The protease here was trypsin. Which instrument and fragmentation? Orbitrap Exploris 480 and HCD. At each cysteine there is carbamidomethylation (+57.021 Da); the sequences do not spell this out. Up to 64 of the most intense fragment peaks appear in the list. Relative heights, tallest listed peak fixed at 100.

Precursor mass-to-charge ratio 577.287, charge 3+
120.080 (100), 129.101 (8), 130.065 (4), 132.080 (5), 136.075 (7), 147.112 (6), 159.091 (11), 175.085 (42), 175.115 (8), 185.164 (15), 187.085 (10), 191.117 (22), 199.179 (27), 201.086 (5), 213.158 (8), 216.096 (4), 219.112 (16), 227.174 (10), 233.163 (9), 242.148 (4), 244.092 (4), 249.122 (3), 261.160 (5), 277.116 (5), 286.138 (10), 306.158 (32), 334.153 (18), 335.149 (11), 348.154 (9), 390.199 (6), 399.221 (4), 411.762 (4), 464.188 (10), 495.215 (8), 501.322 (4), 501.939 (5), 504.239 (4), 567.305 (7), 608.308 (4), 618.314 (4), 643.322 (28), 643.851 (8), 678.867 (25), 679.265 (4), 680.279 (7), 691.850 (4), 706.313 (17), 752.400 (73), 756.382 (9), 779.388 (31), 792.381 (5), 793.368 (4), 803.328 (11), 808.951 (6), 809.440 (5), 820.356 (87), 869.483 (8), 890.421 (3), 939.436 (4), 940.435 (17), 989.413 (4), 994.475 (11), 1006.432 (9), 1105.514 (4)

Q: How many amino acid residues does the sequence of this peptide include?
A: 14 residues in total.

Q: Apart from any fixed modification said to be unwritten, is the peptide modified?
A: Modifications to report: none.

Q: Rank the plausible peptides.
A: {"FAEFLQSQPDYKEK": 0.99}

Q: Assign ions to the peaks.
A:
imm F	120.08
y1-H2O	129.10
imm Y	136.08
y1	147.11
a2	191.12
b2	219.11
b3	348.15
y6(2+)	390.20
b4	495.22
PDYK internal	504.24
y4	567.31
b5	608.31
y10(2+)	618.31
y11(2+)	691.85
y12(2+)	756.38
y6	779.39
b13(2+)	792.38
y7-NH3	890.42
y8	994.48
y9-NH3	1105.51

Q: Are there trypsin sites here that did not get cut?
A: 1 in total, after K12.

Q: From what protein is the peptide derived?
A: ADP-ribosylation factor GTPase-activating protein 1 (CELE_K02B12.7, P90904), residues 83 to 96.

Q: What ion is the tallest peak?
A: Peak at m/z 120.080, assigned imm F: the immonium ion of phenylalanine.